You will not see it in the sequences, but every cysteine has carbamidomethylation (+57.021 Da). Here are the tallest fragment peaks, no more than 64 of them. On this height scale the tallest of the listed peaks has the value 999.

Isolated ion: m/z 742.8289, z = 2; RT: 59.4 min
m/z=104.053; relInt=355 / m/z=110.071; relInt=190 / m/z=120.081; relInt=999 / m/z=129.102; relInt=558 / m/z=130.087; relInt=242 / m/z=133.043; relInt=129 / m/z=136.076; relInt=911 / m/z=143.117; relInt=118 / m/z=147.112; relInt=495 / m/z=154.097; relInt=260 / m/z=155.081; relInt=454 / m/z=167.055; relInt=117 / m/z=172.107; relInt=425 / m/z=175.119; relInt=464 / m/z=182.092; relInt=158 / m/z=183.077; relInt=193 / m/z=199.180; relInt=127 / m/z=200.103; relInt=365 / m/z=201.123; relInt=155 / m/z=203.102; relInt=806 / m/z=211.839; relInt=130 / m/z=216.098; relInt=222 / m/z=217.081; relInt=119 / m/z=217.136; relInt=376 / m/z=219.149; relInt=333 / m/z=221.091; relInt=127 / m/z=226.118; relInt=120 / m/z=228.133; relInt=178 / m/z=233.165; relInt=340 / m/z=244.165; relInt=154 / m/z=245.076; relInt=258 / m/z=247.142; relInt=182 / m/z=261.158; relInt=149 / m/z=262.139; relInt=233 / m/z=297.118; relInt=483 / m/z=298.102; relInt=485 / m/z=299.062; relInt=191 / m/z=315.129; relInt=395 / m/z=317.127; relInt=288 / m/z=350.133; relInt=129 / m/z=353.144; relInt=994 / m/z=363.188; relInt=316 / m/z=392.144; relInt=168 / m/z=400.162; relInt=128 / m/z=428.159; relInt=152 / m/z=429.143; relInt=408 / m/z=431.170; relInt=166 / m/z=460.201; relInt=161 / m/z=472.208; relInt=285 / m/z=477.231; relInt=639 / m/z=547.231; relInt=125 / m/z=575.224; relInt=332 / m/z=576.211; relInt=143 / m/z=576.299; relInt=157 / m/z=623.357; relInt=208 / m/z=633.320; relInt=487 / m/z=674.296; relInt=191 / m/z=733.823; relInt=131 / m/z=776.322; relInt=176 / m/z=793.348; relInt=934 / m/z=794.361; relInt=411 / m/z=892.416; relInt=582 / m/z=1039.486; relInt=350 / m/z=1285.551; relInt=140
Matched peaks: y1+ at 147.11 | y2+ at 262.14 | y3+ at 363.19 | y4+ at 477.23 | y5+ at 576.30 | y6+ at 633.32 | y7+ at 793.35 | y8+ at 892.42 | y9+ at 1039.49 | y11+ at 1285.55 | b2+ at 200.10 | b3+ at 315.13 | y1-H2O+ at 129.10 | y1-NH3+ at 130.09 | y4-NH3+ at 460.20 | y7-NH3+ at 776.32 | b2-H2O+ at 182.09 | b2-NH3+ at 183.08 | b3-H2O+ at 297.12 | b3-NH3+ at 298.10 | b4-H2O+ at 428.16 | b4-NH3+ at 429.14 | b5-H2O+ at 575.22 | b5-NH3+ at 576.21 | b6-H2O+ at 674.30 | a2+ at 172.11 | parent-H2O++ at 733.82 | internal NT at 216.10 | internal TD at 217.08 | internal FV-CO at 219.15 | internal FV at 247.14 | internal VCG at 317.13 | internal CGVN at 431.17 | M immonium at 104.05 | F immonium at 120.08 | C(cam) immonium at 133.04
Candidate: QADMFVCGVNTDK 0.99
Chemical formula: C61H97N17O22S2
Theoretical neutral mass: 1483.6436 Da
Bonds covered: 11 of 12
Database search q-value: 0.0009
Measured neutral mass: 1483.643 Da
Specificity: one end was not made by the enzyme

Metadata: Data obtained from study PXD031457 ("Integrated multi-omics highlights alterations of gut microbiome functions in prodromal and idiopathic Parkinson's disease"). Conditions of this sample: organism: human gut metagenome; material: feces. The protease used was trypsin. Measurements were performed with Q Exactive HF as the instrument.